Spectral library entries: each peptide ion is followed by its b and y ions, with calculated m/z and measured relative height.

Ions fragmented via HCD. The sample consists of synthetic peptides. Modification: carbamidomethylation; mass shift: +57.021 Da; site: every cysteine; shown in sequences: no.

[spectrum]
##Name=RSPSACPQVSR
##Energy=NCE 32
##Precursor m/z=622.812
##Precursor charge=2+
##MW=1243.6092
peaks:
1001.483   1.000 [y9]
1088.515   0.972 [y10]
659.293   0.792 [b6]
175.119   0.625 [y1]
1070.505   0.416 [b10]
884.404   0.386 [b8]
244.140   0.373 [b2]
983.473   0.302 [b9]
501.245   0.263 [y9++]
586.331   0.259 [y5]
442.706   0.174 [b8++]
746.361   0.152 [y6]
499.262   0.127 [b5]
817.398   0.115 [y7]
492.240   0.113 [b9++]
262.151   0.110 [y2]
544.761   0.106 [y10++]
904.431   0.095 [y8]
535.756   0.087 [b10++]
428.225   0.029 [b4]
361.219   0.024 [y3]

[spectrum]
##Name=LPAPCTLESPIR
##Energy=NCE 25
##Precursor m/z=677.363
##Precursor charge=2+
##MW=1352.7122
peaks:
536.776   1.000 [y9++]
620.821   0.668 [y11++]
1072.546   0.616 [y9]
572.295   0.326 [y10++]
282.181   0.260 [b3]
1143.583   0.246 [y10]
211.144   0.209 [b2]
472.288   0.104 [y4]
815.462   0.080 [y7]
975.493   0.060 [y8]
714.414   0.052 [y6]
601.330   0.048 [y5]
882.439   0.044 [b8]
1240.635   0.031 [y11]
175.119   0.026 [y1]
385.256   0.025 [y3]
753.396   0.017 [b7]
969.471   0.015 [b9]
640.312   0.012 [b6]
379.234   0.008 [b4]
1179.608   0.008 [b11]
488.250   0.008 [y8++]
539.265   0.006 [b5]

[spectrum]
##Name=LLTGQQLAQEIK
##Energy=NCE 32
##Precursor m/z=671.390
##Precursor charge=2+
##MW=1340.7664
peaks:
1115.605   1.000 [y10]
227.175   0.725 [b2]
588.335   0.681 [y5]
1014.558   0.591 [y9]
701.419   0.518 [y6]
829.478   0.447 [y7]
517.298   0.290 [y4]
260.197   0.283 [y2]
147.113   0.274 [y1]
389.239   0.169 [y3]
328.223   0.132 [b3]
957.536   0.122 [y8]
558.306   0.094 [y10++]
1228.690   0.051 [y11]
641.362   0.049 [b6]
614.848   0.035 [y11++]
513.303   0.034 [b5]
479.272   0.032 [y8++]
1082.584   0.026 [b10]
754.446   0.024 [b7]
385.245   0.022 [b4]
825.483   0.018 [b8]
507.783   0.014 [y9++]
415.243   0.009 [y7++]
953.541   0.006 [b9]

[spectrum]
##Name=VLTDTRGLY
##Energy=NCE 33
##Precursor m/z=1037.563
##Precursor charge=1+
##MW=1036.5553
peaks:
609.336   1.000 [y5]
686.383   0.129 [b6]
213.160   0.046 [b2]
856.489   0.045 [b8]
508.288   0.033 [y4]
743.405   0.027 [b7]
724.362   0.025 [y6]
530.282   0.020 [b5]
429.234   0.018 [b4]
825.410   0.015 [y7]
314.207   0.009 [b3]
938.494   0.009 [y8]
295.165   0.006 [y2]
182.081   0.005 [y1]

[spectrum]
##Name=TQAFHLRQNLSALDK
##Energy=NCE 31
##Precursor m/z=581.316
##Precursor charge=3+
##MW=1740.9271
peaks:
756.918   1.000 [y13++]
721.399   0.285 [y12++]
230.114   0.260 [b2]
647.865   0.255 [y11++]
262.140   0.109 [y2]
147.113   0.106 [y1]
579.336   0.101 [y10++]
301.151   0.095 [b3]
798.418   0.094 [b14++]
684.363   0.085 [b12++]
648.844   0.074 [b11++]
820.947   0.058 [y14++]
533.293   0.052 [y5]
605.328   0.043 [b10++]
522.793   0.043 [y9++]
548.786   0.040 [b9++]
375.224   0.038 [y3]
446.261   0.027 [y4]
427.735   0.021 [b7++]
1367.718   0.019 [b12]
585.278   0.017 [b5]
740.905   0.016 [b13++]
646.377   0.016 [y6]
1157.664   0.008 [y10]
888.479   0.007 [y8]
760.420   0.007 [y7]
698.362   0.007 [b6]
448.219   0.006 [b4]
491.764   0.005 [b8++]